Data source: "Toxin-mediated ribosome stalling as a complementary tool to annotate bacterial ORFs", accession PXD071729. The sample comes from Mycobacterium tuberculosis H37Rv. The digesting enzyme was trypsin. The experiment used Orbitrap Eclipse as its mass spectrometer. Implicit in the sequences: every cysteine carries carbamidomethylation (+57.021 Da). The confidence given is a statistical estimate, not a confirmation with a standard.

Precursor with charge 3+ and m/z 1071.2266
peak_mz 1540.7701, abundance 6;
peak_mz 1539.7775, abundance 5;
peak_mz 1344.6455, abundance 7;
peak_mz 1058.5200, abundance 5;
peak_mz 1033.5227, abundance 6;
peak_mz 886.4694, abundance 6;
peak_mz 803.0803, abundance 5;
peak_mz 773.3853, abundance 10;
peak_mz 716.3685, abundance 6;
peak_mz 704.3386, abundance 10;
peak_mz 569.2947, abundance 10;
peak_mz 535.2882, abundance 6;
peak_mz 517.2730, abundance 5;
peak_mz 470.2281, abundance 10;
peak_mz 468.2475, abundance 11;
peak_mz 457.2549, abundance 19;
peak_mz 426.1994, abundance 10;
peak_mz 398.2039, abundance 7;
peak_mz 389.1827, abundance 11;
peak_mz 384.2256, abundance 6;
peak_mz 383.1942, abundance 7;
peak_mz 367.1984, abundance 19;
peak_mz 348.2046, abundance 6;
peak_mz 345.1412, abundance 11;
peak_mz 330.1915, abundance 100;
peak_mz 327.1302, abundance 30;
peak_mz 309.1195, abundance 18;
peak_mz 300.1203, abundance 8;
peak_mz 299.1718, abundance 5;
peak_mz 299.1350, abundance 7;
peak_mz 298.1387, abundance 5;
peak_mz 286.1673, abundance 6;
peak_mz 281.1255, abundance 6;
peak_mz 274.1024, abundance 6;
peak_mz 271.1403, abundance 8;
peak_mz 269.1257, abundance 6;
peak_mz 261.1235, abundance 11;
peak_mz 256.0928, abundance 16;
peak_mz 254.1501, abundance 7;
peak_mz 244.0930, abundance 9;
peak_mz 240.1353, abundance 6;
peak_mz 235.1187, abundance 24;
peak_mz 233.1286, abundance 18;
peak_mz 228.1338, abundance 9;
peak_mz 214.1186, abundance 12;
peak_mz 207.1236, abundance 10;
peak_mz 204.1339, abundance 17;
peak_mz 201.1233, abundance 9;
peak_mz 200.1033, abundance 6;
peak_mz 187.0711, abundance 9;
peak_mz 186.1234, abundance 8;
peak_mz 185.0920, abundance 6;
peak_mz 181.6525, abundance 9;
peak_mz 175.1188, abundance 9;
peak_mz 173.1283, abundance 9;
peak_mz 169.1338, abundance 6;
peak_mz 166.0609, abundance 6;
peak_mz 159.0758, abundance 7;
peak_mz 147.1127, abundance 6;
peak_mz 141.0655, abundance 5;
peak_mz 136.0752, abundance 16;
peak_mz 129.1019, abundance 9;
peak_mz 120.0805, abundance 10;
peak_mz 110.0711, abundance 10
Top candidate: ADGTVQASLVNVGLLPHPVSGEPSLGFTTYGK
Estimated confidence: very likely, 90%
Modified residues: none
Theoretical neutral mass: 3210.6561 Da
Intensity explained: 41%
Bonds covered: 12 of 31
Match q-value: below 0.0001
Protein: Conserved protein (Rv1875, O07754)
Location: 25-56
Protein's organism: Mycobacterium tuberculosis
Observed mass: 3210.658 Da
Order not shown by the fragments: A1-D2, V5-H17, P18-S24
Ions assigned:
327.13  b4-H2O
367.20  y3
204.13  y2
256.09  int. DGT-H2O
136.08  immonium Y
345.14  b4
468.25  y4
110.07  immonium H
569.29  y5
426.20  b5-H2O
120.08  immonium F
773.39  y7
470.23  int. PVSGE
187.07  b2
129.10  y1-H2O
244.09  b3
186.12  y2-H2O
271.14  int. NVG
159.08  a2
384.23  int. NVGL
716.37  y6
1540.77  y15 13C
348.20  int. LPH
274.10  int. DGT
147.11  y1
886.47  y8
299.17  int. VQA
1539.78  y15